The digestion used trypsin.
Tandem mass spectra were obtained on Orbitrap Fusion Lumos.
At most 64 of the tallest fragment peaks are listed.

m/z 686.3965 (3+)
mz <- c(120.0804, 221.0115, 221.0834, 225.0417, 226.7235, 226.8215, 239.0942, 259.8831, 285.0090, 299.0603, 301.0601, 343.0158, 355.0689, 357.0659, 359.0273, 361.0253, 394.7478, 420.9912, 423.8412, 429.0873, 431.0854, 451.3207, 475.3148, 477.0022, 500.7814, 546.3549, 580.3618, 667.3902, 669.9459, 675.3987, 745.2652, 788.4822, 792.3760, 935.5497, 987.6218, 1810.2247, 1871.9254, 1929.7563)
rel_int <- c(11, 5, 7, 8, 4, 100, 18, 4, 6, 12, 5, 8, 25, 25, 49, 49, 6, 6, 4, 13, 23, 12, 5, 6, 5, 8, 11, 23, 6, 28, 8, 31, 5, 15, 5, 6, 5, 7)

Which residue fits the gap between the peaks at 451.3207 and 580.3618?
Gap of 129.0411 observed, consistent with residue mass 129.0426 for glutamate (E).

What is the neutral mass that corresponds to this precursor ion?
Taking the proton mass 1.00728 off the m/z and then multiplying by 3 gives 2056.168 Da.

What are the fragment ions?
451.32: y1; 580.36: y2; 667.39: y3; 475.31: b2; 546.35: b3; 675.40: b4; 788.48: b5; 935.55: b6; 120.08: immonium F

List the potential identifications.
(tmtpro)-GLAELFLNDLSEK(tmtpro)
ID confidence: 99%

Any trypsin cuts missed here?
No site was missed.